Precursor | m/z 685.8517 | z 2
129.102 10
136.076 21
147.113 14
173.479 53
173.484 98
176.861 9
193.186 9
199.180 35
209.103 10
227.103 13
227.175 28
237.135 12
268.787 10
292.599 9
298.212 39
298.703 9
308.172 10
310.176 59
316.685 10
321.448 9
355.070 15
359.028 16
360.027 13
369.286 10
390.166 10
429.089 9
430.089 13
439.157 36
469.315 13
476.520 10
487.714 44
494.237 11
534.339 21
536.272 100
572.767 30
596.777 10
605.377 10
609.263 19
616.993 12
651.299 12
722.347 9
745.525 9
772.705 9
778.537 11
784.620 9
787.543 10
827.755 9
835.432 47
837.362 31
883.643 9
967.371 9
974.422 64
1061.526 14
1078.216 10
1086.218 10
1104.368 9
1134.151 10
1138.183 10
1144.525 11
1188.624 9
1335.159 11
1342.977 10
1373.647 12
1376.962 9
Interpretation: LIAVHADDPEYK
Est. probability: 99%
Formula: C62H95N15O20
Bond coverage: 9 of 11
Organism: Chlamydomonas reinhardtii
Precursor neutral mass: 1369.689 Da
Order taken from the database: P9-E10
Peak annotations:
- y1+, 147.113
- y2+, 310.176
- y4+, 536.272
- y5+, 651.299
- y7+, 837.362
- y8+, 974.422
- y8++, 487.714
- y10+, 1144.525
- y10++, 572.767
- b2+, 227.175
- b3+, 298.212
- b5+, 534.339
- b6+, 605.377
- b8+, 835.432
- b10+, 1061.526
- y1-H2O+, 129.102
- a2+, 199.180
- int. HA, 209.103
- int. PE, 227.103
- int. VH, 237.135
- int. AVH, 308.172
- int. PEY, 390.166
- int. HADD, 439.157
- imm Y, 136.076

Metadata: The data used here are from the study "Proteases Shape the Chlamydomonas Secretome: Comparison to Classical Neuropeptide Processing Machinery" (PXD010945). The sample derives from Chlamydomonas reinhardtii. Sample details: material: soluble secretome of mating gametes; extract: SDS-PAGE gel slice, tryptic digest. The peptides result from digestion with trypsin. Fragmentation: HCD; instrument: Orbitrap Fusion.